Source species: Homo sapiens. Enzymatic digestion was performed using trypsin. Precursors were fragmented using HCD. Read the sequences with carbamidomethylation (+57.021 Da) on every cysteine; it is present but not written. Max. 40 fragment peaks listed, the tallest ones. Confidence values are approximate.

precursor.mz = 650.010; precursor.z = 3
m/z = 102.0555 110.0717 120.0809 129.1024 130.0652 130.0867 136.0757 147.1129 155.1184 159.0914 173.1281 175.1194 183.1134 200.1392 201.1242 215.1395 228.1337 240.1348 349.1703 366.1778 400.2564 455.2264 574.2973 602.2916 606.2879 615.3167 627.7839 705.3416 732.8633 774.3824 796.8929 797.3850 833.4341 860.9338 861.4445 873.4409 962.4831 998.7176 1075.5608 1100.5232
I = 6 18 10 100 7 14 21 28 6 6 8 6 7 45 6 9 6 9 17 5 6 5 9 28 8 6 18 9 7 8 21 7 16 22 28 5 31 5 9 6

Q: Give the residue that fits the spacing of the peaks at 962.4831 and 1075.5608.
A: Gap 113.0777: leucine or isoleucine (L/I), residue mass 113.0841.

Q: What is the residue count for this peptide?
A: 17 amino acid residues.

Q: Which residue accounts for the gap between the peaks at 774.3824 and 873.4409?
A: The separation is 99.0585, consistent with valine (V) at residue mass 99.0684.

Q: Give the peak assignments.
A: Imm-E (102.0555) | y1-H2O (129.1024) | y1-NH3 (130.0867) | y1 (147.1129) | a2 (200.1392) | b2 (228.1337) | y3 (349.1703) | y15^3 (574.2973) | y6 (705.3416) | b7 (774.3824) | y14^2 (796.8929) | y7 (833.4341) | y15^2 (860.9338) | b8 (873.4409) | y8 (962.4831) | y9 (1075.5608)

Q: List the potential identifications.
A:
1. NLKESMAVLEKQDISDK [99%]